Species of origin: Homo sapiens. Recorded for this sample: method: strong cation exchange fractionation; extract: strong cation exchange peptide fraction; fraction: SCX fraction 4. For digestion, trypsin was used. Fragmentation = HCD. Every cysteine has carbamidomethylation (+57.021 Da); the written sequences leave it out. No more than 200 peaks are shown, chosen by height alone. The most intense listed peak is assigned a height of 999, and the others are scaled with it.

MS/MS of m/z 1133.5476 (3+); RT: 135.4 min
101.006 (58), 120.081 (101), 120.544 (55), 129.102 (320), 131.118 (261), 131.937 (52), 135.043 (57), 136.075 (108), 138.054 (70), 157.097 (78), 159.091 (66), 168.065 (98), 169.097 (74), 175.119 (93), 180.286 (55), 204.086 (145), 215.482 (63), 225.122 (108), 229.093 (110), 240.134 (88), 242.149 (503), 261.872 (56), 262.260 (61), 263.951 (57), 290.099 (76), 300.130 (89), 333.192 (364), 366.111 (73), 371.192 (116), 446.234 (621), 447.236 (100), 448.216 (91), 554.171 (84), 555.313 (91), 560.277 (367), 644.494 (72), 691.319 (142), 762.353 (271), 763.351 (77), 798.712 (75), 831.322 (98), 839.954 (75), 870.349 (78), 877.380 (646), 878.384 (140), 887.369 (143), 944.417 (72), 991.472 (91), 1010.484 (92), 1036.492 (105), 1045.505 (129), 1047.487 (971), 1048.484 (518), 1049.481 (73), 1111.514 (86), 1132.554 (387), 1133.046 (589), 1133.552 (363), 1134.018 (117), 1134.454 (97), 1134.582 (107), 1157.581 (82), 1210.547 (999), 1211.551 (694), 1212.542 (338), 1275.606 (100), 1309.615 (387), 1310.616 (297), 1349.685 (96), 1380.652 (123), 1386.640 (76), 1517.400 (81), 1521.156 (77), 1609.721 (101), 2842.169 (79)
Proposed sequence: LQEESDLELAKETFGVNNAVYGIDAMNPSSR via the M+1 peak (40%); LQEESDLELAKETFGVN(deam)NAVYGIDAMNPSSR (35%); LQEESDLELAKETFGVNN(deam)AVYGIDAMNPSSR (15%)
Protein's organism: Homo sapiens
Precursor neutral mass: 3397.621 Da (M+1 peak)
Assigned peaks (first sequence): imm F (120.081) | int(GV-CO) (129.102) | imm Y (136.075) | int(GV) (157.097) | y1 (175.119) | b2-NH3 (225.122) | int(NN) (229.093) | b2 (242.149) | int(NNA) (300.130) | b3 (371.192) | y4 (446.234) | y4 13C (447.236) | int(NAVY) (448.216) | y5 (560.277) | y6 (691.319) | y7 (762.353) | y7 13C (763.351) | y8 (877.380) | y8 13C (878.384) | b8 (944.417) | b19-NH3 2+ (1036.492) | y10 (1047.487) | y10 13C (1048.484) | y10 13C2 (1049.481) | b10-NH3 (1111.514) | y11 (1210.547) | y11 13C (1211.551) | y12 (1309.615) | y12 13C (1310.616) | y13 (1380.652)